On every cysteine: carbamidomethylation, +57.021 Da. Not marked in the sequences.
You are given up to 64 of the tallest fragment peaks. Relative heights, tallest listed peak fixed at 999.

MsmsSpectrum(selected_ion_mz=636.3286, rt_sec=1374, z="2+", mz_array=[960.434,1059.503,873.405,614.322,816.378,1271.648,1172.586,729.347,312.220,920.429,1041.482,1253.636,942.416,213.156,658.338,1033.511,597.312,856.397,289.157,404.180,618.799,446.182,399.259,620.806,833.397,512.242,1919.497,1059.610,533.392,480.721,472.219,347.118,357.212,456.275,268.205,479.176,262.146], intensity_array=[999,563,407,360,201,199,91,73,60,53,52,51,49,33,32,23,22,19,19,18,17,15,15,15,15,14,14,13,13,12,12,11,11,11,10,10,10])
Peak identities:
mz,ion
289.157,y2
614.322,y5
729.347,y6
816.378,y7
873.405,y8
960.434,y9
480.721,y9(2+)
1059.503,y10
1172.586,y11
213.156,b2
399.259,b4
456.275,b5
658.338,b7
942.416,y9-H2O
1041.482,y10-H2O
1271.648,precursor
347.118,int SGSD
357.212,int LVSG
Leading candidate: VLVSGSDPLDNR, probability 99%
Molecular formula: C53H90N16O20 | Calculated mass: 1270.6517 Da | Backbone bonds with an ion: 8 of 11 | From protein: WSC domain-containing protein (PDIGIT_LOCUS10898, A0A9W4UP33) | Residues: 964-975 | Protein's organism: Periconia digitata | Precursor neutral mass: 1270.643 Da

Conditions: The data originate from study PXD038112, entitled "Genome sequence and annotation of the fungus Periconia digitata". The biological material was derived from Periconia digitata. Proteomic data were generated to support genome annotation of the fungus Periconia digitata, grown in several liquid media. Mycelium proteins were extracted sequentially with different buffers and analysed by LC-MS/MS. Digestion enzyme: trypsin. Measured on timsTOF Pro.